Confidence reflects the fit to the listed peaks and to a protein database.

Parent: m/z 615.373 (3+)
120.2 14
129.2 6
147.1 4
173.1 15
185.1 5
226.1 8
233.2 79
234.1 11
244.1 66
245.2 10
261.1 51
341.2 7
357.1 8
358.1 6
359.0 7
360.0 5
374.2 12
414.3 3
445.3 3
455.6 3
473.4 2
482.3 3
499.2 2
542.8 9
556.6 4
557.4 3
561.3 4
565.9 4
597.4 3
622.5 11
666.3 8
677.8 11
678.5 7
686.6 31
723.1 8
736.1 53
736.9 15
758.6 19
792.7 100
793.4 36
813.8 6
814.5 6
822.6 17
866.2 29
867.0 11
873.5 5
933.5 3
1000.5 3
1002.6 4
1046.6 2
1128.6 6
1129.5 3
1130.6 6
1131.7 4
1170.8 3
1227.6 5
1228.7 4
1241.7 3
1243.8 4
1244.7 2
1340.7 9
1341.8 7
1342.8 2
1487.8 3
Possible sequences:
- LFLVQLQEKALFAVPK (confidence 0.99)
Monoisotopic mass: 1843.0971 Da
Matched intensity: 65%
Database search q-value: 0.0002
Protein match: Cleavage and polyadenylation specificity factor subunit 5 (Nudt21, Q9CQF3)
Species: Mus musculus
Measured neutral mass: 1843.097 Da
Assignments:
120.2,imm F
147.1,y(1)
226.1,y(2)-H2O
233.2,a(2)
244.1,y(2)
261.1,b(2)
374.2,b(3)
414.3,y(4)
445.3,a(4)
473.4,b(4)
561.3,y(5)
565.9,y(10)^2
622.5,y(11)^2
677.8,y(12)-H2O^2 or y(12)-NH3^2
686.6,y(12)^2
736.1,y(13)^2
792.7,y(14)^2
814.5,a(7)
866.2,y(15)^2
873.5,y(8)
1002.6,y(9)
1130.6,y(10)
1131.7,y(10) 13C
1170.8,b(10)
1243.8,y(11)
1244.7,y(11) 13C

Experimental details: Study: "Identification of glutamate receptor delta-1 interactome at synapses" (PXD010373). Taxonomy: Mus musculus. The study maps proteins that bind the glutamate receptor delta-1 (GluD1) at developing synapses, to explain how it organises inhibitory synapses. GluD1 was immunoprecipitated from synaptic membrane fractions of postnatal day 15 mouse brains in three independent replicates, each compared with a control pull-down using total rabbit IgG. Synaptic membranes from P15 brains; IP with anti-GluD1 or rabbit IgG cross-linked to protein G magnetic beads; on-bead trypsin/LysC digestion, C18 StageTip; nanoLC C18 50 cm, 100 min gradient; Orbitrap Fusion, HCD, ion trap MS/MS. The sample: strain: Swiss; material: brain synaptic membrane fraction; time: postnatal day 15; extract: immunoprecipitation, on-bead tryptic digest. The peptides result from digestion with trypsin. Tandem mass spectra were obtained on Orbitrap Fusion Lumos by means of HCD fragmentation. The fragment scans are low resolution (about ±0.5 m/z).